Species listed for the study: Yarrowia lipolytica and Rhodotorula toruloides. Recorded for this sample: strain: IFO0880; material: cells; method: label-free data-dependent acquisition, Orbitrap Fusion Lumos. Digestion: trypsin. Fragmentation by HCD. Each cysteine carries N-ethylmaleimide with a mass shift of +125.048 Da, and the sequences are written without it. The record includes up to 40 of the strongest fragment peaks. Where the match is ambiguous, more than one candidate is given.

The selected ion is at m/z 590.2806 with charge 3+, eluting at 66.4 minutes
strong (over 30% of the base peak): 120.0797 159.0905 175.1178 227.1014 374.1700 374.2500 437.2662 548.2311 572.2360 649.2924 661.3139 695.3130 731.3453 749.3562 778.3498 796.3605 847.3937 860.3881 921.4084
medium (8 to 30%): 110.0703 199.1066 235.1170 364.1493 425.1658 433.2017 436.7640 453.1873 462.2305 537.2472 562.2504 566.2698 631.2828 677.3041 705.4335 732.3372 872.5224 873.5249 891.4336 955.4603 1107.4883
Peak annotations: {"175.1178": "y1 +R", "749.3562": "y6", "860.3881": "y7 +Q[-17.0265]", "732.3372": "y12^2+", "235.1170": "b2 +HP", "649.2924": "b6", "796.3605": "b7 +F", "374.1700": "y3-NH3", "731.3453": "y6-H2O", "955.4603": "y8-H2O", "631.2828": "b6-H2O", "778.3498": "b7-H2O", "891.4336": "b8-H2O", "110.0703": "imm. H", "120.0797": "imm. F"}
Interpretation: HPADDIFIQ[-17.0265]PFNTDR
Confidence: 70%
Runners-up: HPADDIFIQPFN[-17.0265]TDR - 5%; other - 25%
Measured neutral mass: 1767.820 Da